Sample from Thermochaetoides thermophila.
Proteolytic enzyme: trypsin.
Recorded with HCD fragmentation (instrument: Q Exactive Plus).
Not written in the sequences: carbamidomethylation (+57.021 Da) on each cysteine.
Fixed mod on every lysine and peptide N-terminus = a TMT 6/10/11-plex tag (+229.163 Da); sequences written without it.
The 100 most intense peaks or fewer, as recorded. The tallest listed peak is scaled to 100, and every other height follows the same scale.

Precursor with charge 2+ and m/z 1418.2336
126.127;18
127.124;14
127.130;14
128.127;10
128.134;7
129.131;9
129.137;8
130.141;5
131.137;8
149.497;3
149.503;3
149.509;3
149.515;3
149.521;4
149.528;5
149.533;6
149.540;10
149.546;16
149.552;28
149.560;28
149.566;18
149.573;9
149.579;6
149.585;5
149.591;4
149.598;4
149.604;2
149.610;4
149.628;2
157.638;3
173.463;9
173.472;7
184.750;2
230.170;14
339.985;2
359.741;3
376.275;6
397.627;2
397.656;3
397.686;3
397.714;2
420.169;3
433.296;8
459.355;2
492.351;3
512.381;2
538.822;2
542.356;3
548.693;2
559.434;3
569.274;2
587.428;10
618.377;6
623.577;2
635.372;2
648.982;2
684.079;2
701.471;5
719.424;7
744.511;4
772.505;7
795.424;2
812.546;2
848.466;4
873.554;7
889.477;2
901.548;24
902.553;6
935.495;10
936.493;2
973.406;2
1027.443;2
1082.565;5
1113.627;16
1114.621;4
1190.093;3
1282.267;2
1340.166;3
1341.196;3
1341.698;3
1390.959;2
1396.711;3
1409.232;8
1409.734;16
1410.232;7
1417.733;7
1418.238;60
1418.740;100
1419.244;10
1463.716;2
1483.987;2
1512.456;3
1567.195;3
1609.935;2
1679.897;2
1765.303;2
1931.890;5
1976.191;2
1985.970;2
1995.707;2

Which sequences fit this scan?
KNAEPDTGFSTFFSETGQGK
Reliability: very high, 99%
Alternatives: none

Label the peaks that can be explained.
126.127 = tag reporter | 127.124 = tag reporter | 127.130 = tag reporter | 128.127 = tag reporter | 128.134 = tag reporter | 129.131 = tag reporter | 129.137 = tag reporter | 130.141 = tag reporter | 131.137 = tag reporter | 230.170 = whole tag | 376.275 = y1 | 433.296 = y2 | 559.434 = a1 | 587.428 = b1 | 618.377 = y4 | 701.471 = b2 | 719.424 = y5 | 744.511 = a3 | 772.505 = b3 | 848.466 = y6 | 873.554 = a4 | 901.548 = b4 | 902.553 = b4 isotope | 935.495 = y7 | 936.493 = y7 isotope | 1082.565 = y8 | 1113.627 = b6 | 1114.621 = b6 isotope | 1409.232 = parent-H2O++ | 1409.734 = parent-NH3++ | 1410.232 = parent-NH3++ isotope | 1418.238 = parent++ | 1418.740 = parent++ isotope | 1419.244 = parent++ 2nd isotope

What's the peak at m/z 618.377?
That peak, m/z 618.377, is y4: the last 4 residues (GQGK), charge 1+.

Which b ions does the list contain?
b1, b2, b3, b4 and b6.